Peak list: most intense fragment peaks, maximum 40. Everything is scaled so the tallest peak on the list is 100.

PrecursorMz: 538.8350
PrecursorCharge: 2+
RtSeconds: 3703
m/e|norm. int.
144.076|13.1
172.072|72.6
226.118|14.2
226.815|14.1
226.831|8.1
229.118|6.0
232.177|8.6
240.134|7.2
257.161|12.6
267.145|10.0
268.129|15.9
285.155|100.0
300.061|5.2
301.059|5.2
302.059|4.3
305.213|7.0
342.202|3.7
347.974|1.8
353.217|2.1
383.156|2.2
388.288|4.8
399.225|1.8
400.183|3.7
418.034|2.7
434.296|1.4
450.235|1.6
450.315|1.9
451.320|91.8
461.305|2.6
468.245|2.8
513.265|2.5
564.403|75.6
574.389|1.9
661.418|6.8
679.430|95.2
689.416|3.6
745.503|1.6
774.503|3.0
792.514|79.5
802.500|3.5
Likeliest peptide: NGIIDLK[TMTpro] - 98%
Modifications: a TMTpro tag on K7
Calculated monoisotopic mass: 1075.6562 Da
Precursor error: -0.7 ppm
Share of listed intensity explained: 85%
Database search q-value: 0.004
Observed mass: 1075.655 Da
Ions assigned:
451.32	y_1
564.40	y_2
679.43	y_3
792.51	y_4
172.07	b_2
285.16	b_3
513.27	b_5
434.30	y_1-NH3
661.42	y_3-H2O
774.50	y_4-H2O
267.15	b_3-H2O
268.13	b_3-NH3
144.08	a_2
257.16	a_3
229.12	internal-ID
342.20	internal-IID
399.23	internal-GIID
305.21	cleaved tag

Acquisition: Proteolysis was carried out with trypsin. Tandem mass spectra were obtained on Orbitrap Fusion Lumos.